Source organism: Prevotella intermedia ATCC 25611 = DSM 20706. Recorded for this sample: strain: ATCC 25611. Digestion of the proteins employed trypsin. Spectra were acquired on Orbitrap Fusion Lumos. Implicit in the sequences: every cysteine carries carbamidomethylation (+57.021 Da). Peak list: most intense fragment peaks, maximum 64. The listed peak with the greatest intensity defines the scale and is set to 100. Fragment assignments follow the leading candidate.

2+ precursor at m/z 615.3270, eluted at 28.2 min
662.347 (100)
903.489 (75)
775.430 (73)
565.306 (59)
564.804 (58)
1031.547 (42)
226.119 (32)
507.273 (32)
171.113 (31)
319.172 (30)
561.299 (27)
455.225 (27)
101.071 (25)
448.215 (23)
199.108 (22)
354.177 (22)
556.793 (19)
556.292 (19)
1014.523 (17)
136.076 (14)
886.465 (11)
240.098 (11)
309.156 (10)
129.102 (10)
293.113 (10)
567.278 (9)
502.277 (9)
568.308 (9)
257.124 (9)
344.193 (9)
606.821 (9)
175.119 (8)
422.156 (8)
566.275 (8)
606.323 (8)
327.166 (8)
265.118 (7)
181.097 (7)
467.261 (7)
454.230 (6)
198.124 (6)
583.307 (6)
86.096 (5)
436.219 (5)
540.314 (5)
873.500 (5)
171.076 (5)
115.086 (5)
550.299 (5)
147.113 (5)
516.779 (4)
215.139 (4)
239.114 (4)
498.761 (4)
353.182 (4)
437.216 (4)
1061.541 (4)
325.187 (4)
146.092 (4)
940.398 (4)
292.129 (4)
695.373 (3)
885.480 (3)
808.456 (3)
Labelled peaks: y1 175.12, y3 319.17, y4 448.22, y5 561.30, y6 662.35, y7 775.43, y8 903.49, y9 1031.55, y10++ 564.80, b2 199.11, b3 327.17, b4 455.23, b5 568.31, y8-H2O 885.48, y8-NH3 886.47, y9-NH3 1014.52, y9-H2O++ 507.27, y10-NH3++ 556.29, b2-H2O 181.10, b3-H2O 309.16, b4-H2O 437.22, b5-H2O 550.30, a2 171.11, a5 540.31, precursor-H2O++ 606.32, internal PQ-CO 198.12, internal IT 215.14, internal PQ 226.12, internal QQ 257.12, internal PQQ 354.18, internal PQQI 467.26, imm. L/I 86.10, imm. Q 101.07, y10-NH3++ 13C 556.79, y10++ 13C 565.31, precursor-H2O++ 13C 606.82
Leading candidate: TPQQITLEGSR
Conf.: high
Mods: none
Chemical formula: C51H88N16O19
Precursor mass error: -1.4 ppm
Matched intensity: 83%
Neutral mass: 1228.639 Da
Stretches of unproven order: G9-S10